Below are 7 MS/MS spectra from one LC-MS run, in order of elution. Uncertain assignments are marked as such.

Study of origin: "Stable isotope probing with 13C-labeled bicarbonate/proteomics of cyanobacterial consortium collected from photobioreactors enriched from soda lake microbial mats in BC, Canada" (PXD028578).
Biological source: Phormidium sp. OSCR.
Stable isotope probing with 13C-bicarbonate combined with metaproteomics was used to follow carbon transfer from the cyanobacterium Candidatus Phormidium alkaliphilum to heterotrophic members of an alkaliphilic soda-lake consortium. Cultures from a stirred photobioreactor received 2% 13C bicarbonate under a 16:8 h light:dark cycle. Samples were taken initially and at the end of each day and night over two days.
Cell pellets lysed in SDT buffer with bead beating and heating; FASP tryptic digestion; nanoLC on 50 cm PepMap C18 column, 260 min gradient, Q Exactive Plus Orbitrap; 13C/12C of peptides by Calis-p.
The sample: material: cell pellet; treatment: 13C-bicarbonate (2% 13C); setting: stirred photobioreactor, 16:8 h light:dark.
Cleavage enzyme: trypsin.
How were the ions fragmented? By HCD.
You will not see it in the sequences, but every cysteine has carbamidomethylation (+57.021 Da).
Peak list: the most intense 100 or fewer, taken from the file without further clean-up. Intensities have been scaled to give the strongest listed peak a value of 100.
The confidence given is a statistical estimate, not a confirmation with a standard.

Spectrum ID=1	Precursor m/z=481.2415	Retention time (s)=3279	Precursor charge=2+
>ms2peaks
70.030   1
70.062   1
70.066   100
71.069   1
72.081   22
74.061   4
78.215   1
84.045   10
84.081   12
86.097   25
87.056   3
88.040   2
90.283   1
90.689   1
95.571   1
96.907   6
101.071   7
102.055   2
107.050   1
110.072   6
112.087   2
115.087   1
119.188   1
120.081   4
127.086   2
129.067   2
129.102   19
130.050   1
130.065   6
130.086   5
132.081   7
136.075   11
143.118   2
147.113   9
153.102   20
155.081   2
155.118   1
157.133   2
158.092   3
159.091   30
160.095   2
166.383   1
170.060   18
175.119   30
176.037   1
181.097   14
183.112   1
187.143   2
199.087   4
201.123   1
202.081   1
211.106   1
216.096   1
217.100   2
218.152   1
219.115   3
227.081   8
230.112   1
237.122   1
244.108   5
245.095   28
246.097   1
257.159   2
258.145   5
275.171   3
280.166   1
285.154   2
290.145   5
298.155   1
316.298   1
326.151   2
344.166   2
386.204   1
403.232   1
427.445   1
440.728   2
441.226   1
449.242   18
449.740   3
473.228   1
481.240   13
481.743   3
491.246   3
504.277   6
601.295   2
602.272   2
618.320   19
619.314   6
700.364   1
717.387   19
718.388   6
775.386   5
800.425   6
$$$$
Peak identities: 70.066 -> P immonium, 175.119 -> y1+, 245.095 -> b2+, 86.097 -> L/I immonium, 72.081 -> V immonium, 717.387 -> y6+, 618.320 -> y5+, 449.242 -> prec-CH4SO++, 181.097 -> b2-CH4SO+, 481.240 -> prec++, 227.081 -> b2-H2O+, 718.388 -> y6+ 13C, 504.277 -> y4+, 800.425 -> y7-CH4SO+, 290.145 -> y2+, 74.061 -> T immonium, 158.092 -> y1-NH3+, 87.056 -> N immonium, 481.743 -> prec++ 13C, 449.740 -> prec-CH4SO++ 13C, 88.040 -> D immonium, 601.295 -> y5-NH3+, 344.166 -> b3+, 112.087 -> R-NH3 immonium, 217.100 -> a2+, 326.151 -> b3-H2O+, 280.166 -> b3-CH4SO+, 216.096 -> internal-NT, 403.232 -> y3+, 700.364 -> y6-NH3+, 386.204 -> y3-NH3+, 71.069 -> P immonium 13C, 246.097 -> b2+ 13C
Assignment: PM(ox)VNTIDR [99%]

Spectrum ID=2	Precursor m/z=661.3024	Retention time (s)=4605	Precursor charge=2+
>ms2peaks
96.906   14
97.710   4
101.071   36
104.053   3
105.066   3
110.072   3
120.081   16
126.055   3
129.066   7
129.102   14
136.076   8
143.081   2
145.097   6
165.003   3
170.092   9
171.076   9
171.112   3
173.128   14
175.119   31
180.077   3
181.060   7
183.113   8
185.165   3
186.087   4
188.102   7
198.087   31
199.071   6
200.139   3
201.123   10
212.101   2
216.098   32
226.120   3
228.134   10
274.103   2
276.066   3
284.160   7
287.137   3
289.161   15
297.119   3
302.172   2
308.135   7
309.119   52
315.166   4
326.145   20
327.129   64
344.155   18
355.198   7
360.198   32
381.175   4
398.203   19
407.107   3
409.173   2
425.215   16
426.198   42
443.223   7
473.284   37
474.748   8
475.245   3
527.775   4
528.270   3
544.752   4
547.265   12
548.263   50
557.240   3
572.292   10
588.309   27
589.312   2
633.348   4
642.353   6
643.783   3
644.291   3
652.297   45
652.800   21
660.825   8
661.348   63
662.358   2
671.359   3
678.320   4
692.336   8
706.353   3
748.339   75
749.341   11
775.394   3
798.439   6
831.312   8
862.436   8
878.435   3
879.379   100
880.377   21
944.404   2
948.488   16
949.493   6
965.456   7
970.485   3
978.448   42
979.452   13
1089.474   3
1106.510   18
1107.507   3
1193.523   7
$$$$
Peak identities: 879.379 -> y7+, 748.339 -> y6+, 327.129 -> b3-NH3+, 652.297 -> prec-H2O++, 978.448 -> y8+, 426.198 -> b4-NH3+, 473.284 -> y4+, 101.071 -> a1+, 216.098 -> b2+, 360.198 -> y3+, 175.119 -> y1+, 198.087 -> b2-H2O+, 588.309 -> y5+, 652.800 -> prec-H2O++ 13C, 880.377 -> y7+ 13C, 326.145 -> b3-H2O+, 1106.510 -> y9+, 344.155 -> b3+, 425.215 -> b4-H2O+, 289.161 -> y2+, 979.452 -> y8+ 13C, 749.341 -> y6+ 13C, 228.134 -> internal-QV, 831.312 -> b7-H2O+, 188.102 -> a2+, 443.223 -> b4+, 199.071 -> b2-NH3+, 544.752 -> y9-H2O++, 186.087 -> internal-AN, 315.166 -> internal-SQV, 200.139 -> internal-QV-CO, 407.107 -> internal-MCD, 1107.507 -> y9+ 13C, 557.240 -> b5-NH3+, 1089.474 -> y9-NH3+, 276.066 -> internal-CD, 104.053 -> M immonium, 589.312 -> y5+ 13C
Assignment: QSQVMCDLANR [99%]

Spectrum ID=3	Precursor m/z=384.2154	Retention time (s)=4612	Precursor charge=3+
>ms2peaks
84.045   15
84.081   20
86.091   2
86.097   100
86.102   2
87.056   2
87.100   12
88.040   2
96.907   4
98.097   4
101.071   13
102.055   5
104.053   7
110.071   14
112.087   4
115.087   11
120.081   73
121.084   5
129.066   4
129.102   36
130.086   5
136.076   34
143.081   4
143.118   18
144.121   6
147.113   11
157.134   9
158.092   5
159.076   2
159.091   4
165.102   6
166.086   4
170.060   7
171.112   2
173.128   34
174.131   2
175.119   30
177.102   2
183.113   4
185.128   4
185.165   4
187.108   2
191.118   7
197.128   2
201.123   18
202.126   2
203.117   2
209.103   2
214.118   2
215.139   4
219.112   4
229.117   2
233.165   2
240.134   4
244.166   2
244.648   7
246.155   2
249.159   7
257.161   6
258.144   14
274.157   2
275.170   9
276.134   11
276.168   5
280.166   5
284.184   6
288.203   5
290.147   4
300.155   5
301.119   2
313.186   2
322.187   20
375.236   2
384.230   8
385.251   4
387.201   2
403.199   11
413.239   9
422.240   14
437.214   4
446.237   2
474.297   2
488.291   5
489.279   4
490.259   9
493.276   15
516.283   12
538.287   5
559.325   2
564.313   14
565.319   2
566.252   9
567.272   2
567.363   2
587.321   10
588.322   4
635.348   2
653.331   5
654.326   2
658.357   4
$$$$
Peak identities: 86.097 -> L/I immonium, 120.081 -> F immonium, 129.102 -> y1-H2O+, 84.081 -> K-NH3 immonium, 493.276 -> y4+, 84.045 -> E-H2O immonium, 258.144 -> y2-NH3+, 564.313 -> y5+, 422.240 -> y3+, 101.071 -> Q immonium, 516.283 -> b4+, 87.100 -> L/I immonium 13C, 403.199 -> b3+, 147.113 -> y1+, 587.321 -> b5+, 275.170 -> y2+, 104.053 -> M immonium, 257.161 -> y2-H2O+, 130.086 -> y1-NH3+, 102.055 -> E immonium, 488.291 -> a4+, 121.084 -> F immonium 13C, 658.357 -> b6+, 588.322 -> b5+ 13C, 290.147 -> internal-AAF, 635.348 -> y6+, 274.157 -> b2+, 559.325 -> a5+, 214.118 -> internal-AAA, 565.319 -> y5+ 13C
Assignment: MK(me)ELAAAFQK [65%]; else MKE(me)LAAAFQK [25%]
The peaks do not settle the modification site.

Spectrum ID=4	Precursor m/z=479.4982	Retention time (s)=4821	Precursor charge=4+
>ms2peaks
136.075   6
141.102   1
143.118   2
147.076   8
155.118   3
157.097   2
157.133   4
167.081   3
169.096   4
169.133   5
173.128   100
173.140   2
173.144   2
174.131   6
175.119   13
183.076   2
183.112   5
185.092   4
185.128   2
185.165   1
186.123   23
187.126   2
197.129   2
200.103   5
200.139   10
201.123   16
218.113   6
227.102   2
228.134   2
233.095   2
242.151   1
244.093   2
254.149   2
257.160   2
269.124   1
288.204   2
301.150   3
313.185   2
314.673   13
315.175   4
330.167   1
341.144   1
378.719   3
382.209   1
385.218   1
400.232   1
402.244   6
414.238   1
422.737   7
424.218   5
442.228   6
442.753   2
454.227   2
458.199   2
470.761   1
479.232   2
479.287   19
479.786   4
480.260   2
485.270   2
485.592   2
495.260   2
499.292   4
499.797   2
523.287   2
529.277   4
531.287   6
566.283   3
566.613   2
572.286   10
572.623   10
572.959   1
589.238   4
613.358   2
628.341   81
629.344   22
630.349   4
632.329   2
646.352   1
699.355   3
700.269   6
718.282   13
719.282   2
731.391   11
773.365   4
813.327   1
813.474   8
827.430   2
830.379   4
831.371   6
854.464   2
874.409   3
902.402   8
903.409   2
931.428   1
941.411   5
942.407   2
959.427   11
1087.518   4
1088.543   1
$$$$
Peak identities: 173.128 -> a2+, 628.341 -> y5+, 186.123 -> internal-GK, 629.344 -> y5+ 13C, 201.123 -> b2+, 314.673 -> y5++, 175.119 -> y1+, 200.139 -> internal-NI-CO, 572.623 -> y15+++ 13C, 572.286 -> y15+++, 402.244 -> y3+, 174.131 -> a2+ 13C, 531.287 -> y4+, 183.112 -> b2-H2O+, 499.292 -> y9++, 157.133 -> internal-LA-CO, 315.175 -> y5++ 13C, 630.349 -> y5+ 13C2, 529.277 -> y14+++, 378.719 -> y6++, 187.126 -> internal-GK 13C, 257.160 -> internal-AGK, 244.093 -> internal-EN, 185.128 -> internal-LA, 228.134 -> internal-NI, 499.797 -> y9++ 13C, 454.227 -> internal-PENI, 288.204 -> y2+, 227.102 -> internal-PE, 485.592 -> y13+++, 442.753 -> y8++, 458.199 -> internal-GRD(me)D, 242.151 -> internal-LAG, 572.959 -> y15+++ 13C2, 341.144 -> internal-PEN, 385.218 -> y3-NH3+, 330.167 -> b3+
Assignment: SIEMGRD(me)DLAGKPENIR [35%]; else SIEMGRDD(me)LAGKPENIR [35%]; else SIEMGR(me)DDLAGKPENIR [20%]
The peaks do not settle the modification site.

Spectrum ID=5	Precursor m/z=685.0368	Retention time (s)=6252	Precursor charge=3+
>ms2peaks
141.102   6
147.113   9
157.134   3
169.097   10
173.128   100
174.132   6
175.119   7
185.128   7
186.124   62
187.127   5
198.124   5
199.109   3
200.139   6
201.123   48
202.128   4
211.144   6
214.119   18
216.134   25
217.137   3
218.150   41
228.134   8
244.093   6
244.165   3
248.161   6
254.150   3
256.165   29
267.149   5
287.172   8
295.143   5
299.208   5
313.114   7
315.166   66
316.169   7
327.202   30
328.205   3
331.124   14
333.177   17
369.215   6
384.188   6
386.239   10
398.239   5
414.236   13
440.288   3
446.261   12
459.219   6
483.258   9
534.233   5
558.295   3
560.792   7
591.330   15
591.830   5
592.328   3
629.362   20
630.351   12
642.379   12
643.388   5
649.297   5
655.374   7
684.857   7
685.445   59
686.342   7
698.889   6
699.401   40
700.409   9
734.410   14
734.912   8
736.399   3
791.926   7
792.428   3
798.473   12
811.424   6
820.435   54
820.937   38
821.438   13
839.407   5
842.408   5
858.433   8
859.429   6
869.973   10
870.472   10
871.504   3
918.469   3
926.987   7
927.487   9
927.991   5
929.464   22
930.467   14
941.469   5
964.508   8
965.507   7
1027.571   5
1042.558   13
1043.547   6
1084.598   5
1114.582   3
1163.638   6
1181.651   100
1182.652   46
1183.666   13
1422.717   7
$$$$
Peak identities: none
Assignment: unknown

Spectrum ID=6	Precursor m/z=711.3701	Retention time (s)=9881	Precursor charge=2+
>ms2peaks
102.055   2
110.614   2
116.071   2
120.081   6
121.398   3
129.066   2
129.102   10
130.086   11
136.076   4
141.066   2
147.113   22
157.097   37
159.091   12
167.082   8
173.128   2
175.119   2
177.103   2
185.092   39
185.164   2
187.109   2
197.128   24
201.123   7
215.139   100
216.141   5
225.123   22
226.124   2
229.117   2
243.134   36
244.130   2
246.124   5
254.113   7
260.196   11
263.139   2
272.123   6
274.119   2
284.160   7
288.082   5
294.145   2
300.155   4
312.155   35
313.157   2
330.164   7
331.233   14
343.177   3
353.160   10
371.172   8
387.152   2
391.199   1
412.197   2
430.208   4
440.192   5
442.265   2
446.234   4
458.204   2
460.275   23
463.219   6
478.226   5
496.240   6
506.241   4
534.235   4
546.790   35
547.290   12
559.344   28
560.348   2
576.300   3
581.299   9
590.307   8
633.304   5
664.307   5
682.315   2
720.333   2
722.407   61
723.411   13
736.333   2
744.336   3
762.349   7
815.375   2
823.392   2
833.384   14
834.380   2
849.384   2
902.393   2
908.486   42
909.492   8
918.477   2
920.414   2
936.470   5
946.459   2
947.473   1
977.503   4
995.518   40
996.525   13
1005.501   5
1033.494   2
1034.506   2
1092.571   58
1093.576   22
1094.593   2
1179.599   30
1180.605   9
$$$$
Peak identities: 215.139 -> a2+, 722.407 -> y6+, 1092.571 -> y9+, 908.486 -> y7+, 995.518 -> y8+, 185.092 -> internal-SP, 157.097 -> internal-SP-CO, 243.134 -> b2+, 546.790 -> y9++, 312.155 -> b3-H2O+, 1179.599 -> y10+, 559.344 -> y5+, 460.275 -> y4+, 225.123 -> b2-H2O+, 147.113 -> y1+, 1093.576 -> y9+ 13C, 331.233 -> y3+, 996.525 -> y8+ 13C, 723.411 -> y6+ 13C, 159.091 -> W immonium, 547.290 -> y9++ 13C, 130.086 -> y1-NH3+, 260.196 -> y2+, 353.160 -> internal-PSW-H2O, 129.102 -> y1-H2O+, 1180.605 -> y10+ 13C, 581.299 -> y10-H2O++, 167.082 -> internal-SP-H2O, 909.492 -> y7+ 13C, 371.172 -> internal-PSW, 590.307 -> y10++, 254.113 -> internal-SPS-H2O, 330.164 -> b3+, 201.123 -> internal-LS, 762.349 -> internal-PSWYVE, 272.123 -> internal-SPS, 496.240 -> b5-H2O+, 463.219 -> internal-YVEA, 246.124 -> internal-SW-CO, 633.304 -> internal-PSWYV, 216.141 -> a2+ 13C, 534.235 -> internal-PSWY, 300.155 -> internal-VEA, 136.076 -> Y immonium, 977.503 -> y8-H2O+, 446.234 -> y7-NH3++, 274.119 -> internal-SW, 560.348 -> y5+ 13C, 442.265 -> y4-H2O+, 102.055 -> a1+, 173.128 -> internal-LS-CO, 263.139 -> internal-YV, 229.117 -> internal-VE, 458.204 -> internal-SPSW, 313.157 -> b3-H2O+ 13C, 226.124 -> b2-H2O+ 13C, 682.315 -> b6-H2O+
Assignment: ELSPSWYVEALK [99%]

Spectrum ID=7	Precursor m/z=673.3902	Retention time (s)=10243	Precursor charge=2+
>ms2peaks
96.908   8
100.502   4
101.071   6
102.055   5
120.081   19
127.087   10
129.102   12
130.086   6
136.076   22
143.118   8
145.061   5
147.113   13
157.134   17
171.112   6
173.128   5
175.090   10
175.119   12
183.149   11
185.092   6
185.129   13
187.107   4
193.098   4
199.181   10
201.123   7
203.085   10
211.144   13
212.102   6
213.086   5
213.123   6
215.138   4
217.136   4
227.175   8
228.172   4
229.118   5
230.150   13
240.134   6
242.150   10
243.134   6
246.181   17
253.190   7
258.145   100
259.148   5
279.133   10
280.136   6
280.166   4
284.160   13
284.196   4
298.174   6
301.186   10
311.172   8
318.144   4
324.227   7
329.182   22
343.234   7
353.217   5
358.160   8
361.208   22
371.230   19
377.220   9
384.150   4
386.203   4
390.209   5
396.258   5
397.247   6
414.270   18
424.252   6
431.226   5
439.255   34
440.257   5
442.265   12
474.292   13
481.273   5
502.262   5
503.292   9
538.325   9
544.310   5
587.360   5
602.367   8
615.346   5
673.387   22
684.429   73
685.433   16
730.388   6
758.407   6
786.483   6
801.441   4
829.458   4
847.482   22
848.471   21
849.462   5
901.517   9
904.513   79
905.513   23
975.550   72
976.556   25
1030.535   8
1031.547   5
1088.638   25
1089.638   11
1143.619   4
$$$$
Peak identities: 258.145 -> b3+, 904.513 -> y8+, 684.429 -> y6+, 975.550 -> y9+, 439.255 -> internal-PLID, 1088.638 -> y10+, 976.556 -> y9+ 13C, 905.513 -> y8+ 13C, 361.208 -> y3+, 673.387 -> prec++, 136.076 -> Y immonium, 371.230 -> b4+, 414.270 -> a5+, 246.181 -> y2+, 157.134 -> internal-LA-CO, 685.433 -> y6+ 13C, 211.144 -> internal-PL, 185.129 -> internal-LA, 230.150 -> a3+, 474.292 -> y4+, 147.113 -> y1+, 442.265 -> b5+, 129.102 -> y1-H2O+, 183.149 -> internal-PL-CO, 1089.638 -> y10+ 13C, 242.150 -> internal-LAG, 199.181 -> internal-IL-CO, 538.325 -> internal-PLIDV, 143.118 -> internal-GI-CO, 227.175 -> internal-IL, 201.123 -> internal-ID-CO, 343.234 -> a4+, 324.227 -> internal-PLI, 240.134 -> b3-H2O+, 130.086 -> y1-NH3+, 171.112 -> internal-GI, 424.252 -> y7++, 145.061 -> b2+, 259.148 -> b3+ 13C, 431.226 -> internal-GYPL, 440.257 -> internal-PLID 13C, 353.217 -> b4-H2O+, 229.118 -> internal-ID, 481.273 -> b6-H2O+, 228.172 -> y2-H2O+, 318.144 -> internal-GYP, 284.196 -> internal-GIL
Assignment: SGILAGYPLIDVK [99%]